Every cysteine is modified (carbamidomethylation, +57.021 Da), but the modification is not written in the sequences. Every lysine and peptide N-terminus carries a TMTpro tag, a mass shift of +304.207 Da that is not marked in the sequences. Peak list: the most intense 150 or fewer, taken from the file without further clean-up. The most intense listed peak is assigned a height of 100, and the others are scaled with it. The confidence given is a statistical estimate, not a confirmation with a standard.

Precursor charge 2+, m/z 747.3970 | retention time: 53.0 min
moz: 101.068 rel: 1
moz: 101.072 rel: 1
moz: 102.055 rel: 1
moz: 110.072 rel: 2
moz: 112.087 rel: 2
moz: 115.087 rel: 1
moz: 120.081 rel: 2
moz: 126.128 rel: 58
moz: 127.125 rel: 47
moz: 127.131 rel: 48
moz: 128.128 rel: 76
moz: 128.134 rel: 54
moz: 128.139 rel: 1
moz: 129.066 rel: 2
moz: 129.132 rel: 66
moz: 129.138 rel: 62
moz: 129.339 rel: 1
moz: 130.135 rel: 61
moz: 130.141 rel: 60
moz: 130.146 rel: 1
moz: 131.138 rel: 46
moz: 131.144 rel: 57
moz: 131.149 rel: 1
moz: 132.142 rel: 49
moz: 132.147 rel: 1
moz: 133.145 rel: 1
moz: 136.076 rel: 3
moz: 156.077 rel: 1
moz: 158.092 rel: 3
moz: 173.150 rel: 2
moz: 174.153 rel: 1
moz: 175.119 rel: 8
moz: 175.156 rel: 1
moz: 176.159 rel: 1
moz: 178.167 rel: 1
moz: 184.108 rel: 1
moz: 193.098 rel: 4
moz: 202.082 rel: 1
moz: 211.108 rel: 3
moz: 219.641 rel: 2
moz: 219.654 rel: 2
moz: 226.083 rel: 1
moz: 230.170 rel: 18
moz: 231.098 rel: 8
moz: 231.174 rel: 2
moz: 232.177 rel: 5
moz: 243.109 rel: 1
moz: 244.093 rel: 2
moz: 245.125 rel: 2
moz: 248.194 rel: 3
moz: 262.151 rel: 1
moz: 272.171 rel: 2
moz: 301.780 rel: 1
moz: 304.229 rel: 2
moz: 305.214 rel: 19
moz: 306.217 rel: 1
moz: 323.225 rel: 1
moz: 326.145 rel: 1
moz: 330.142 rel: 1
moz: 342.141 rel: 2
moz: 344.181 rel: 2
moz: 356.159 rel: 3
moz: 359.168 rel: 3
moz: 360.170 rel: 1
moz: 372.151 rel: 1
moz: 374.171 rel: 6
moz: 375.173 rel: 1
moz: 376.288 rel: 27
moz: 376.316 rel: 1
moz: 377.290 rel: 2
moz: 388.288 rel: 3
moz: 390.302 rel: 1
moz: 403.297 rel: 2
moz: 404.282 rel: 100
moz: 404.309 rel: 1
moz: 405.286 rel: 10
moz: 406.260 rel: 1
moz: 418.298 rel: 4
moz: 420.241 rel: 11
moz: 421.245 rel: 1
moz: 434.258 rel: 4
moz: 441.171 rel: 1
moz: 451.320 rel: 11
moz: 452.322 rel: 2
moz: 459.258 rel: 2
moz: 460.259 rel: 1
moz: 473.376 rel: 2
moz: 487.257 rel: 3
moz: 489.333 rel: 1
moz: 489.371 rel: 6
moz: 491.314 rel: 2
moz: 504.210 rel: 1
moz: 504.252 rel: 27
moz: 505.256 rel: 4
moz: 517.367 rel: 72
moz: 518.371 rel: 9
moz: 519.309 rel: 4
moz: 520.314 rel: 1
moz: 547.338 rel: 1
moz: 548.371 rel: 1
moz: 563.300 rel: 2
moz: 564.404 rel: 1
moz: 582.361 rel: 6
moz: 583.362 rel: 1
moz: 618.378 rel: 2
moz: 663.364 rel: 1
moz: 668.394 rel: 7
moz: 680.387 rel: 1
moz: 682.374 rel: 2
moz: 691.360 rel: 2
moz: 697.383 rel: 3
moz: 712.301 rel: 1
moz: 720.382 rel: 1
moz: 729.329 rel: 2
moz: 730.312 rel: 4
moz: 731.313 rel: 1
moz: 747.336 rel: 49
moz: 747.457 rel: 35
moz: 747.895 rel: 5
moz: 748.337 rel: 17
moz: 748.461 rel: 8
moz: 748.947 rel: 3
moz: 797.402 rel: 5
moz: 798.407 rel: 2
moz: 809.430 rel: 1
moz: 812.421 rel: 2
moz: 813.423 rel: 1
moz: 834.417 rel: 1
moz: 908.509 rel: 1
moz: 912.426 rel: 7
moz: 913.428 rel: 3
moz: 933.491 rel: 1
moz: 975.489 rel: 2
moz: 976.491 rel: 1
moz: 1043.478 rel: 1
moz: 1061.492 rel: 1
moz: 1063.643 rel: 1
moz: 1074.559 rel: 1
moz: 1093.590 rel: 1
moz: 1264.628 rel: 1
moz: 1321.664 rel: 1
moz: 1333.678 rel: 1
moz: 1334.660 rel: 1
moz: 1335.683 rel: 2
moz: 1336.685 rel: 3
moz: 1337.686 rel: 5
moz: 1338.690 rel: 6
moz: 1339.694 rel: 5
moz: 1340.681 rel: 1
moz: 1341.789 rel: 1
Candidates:
1) DVYDDMK (very likely)
Molecular formula: C53[13C]14H106N10[15N]4O21S
Error: +4.4 ppm
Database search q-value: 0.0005
Precursor neutral mass: 1492.779 Da
Interpreted peaks:
128.128  tag reporter
129.132  tag reporter
129.138  tag reporter
130.135  tag reporter
130.141  tag reporter
126.128  tag reporter
131.144  tag reporter
128.134  tag reporter
132.142  tag reporter
127.131  tag reporter
127.125  tag reporter
131.138  tag reporter
305.214  cleaved tag
420.241  b1
451.320  y1
912.426  b5
582.361  y2
797.402  b4
519.309  b2
913.428  b5 13C
697.383  y3
136.076  imm(Y)
682.374  b3
798.407  b4 13C
975.489  y5
812.421  y4
491.314  a2
452.322  y1 13C
421.245  b1 13C
583.362  y2 13C
976.491  y5 13C
1043.478  b6
1074.559  y6
132.147  tag reporter
128.139  tag reporter
306.217  cleaved tag 13C
131.149  tag reporter
130.146  tag reporter
520.314  b2 13C
813.423  y4 13C
133.145  tag reporter

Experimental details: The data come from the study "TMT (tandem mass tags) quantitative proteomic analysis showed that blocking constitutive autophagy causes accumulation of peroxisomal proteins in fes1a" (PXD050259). The sample was prepared from Arabidopsis thaliana. The sample: material: seedlings; medium: MS solid medium. Proteins were digested with trypsin. Instrument: Q Exactive HF, HCD.